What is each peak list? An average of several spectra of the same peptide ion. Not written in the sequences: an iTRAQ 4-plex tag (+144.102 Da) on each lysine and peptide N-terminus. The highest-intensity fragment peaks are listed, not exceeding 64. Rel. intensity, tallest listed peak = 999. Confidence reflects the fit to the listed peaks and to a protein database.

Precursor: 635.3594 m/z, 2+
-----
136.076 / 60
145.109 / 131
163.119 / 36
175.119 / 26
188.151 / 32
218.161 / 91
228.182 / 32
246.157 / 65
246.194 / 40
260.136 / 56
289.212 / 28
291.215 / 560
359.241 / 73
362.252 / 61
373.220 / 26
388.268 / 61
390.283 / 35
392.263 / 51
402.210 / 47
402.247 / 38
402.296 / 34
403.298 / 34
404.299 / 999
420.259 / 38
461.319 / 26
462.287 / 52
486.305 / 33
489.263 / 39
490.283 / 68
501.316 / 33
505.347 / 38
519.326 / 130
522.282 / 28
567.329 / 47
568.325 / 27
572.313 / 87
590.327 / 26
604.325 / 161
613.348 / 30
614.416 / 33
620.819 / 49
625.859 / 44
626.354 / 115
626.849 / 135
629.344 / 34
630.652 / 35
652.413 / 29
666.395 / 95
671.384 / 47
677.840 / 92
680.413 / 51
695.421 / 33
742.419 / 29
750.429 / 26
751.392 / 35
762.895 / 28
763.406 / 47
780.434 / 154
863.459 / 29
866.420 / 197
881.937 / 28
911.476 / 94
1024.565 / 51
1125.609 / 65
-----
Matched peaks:
* 291.215 = y1 +K
* 404.299 = y2 +L
* 519.326 = y3 +D
* 666.395 = y4 +F
* 780.434 = y5 +N
* 911.476 = y6 +M
* 1024.565 = y7 +L
* 246.157 = b1 +T
* 359.241 = b2 +L
* 490.283 = b3 +M
* 604.325 = b4 +N
* 751.392 = b5 +F
* 866.420 = b6 +D
* 501.316 = y3-H2O
* 763.406 = y5-NH3
* 218.161 = a1
* 462.287 = a3
* 626.354 = p-H2O++
* 626.849 = p-NH3++
* 145.109 = cleaved tag
Likeliest peptide: TLMNFDLK
Assignment confidence: confident
Could also be: none in contention
Calculated mass: 1268.7042 Da

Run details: This one is from Plasmodium falciparum. Fragmentation | HCD.